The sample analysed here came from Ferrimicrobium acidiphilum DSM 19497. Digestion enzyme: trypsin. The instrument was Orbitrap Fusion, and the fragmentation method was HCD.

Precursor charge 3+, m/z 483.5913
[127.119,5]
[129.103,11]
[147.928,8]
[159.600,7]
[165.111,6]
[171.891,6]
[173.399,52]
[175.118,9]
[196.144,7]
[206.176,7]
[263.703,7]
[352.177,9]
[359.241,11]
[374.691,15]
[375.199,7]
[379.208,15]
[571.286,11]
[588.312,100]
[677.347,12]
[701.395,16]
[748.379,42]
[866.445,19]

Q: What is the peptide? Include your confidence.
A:
- LHQPSNAINDALR [99%]

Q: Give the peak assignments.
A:
175.118,y1
359.241,y3
588.312,y5
701.395,y6
379.208,b3
677.347,b6
748.379,b7
374.691,b7^2+
571.286,y5-NH3

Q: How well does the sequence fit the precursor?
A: The mass error is -0.8 ppm, as the calculated m/z is 483.5917.

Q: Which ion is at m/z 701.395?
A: That's y6 at m/z 701.395, in other words the last 6 residues (INDALR), charge 1+.

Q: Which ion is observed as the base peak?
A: Ion y5 is the peak at m/z 588.312: the last 5 residues (NDALR), charge 1+.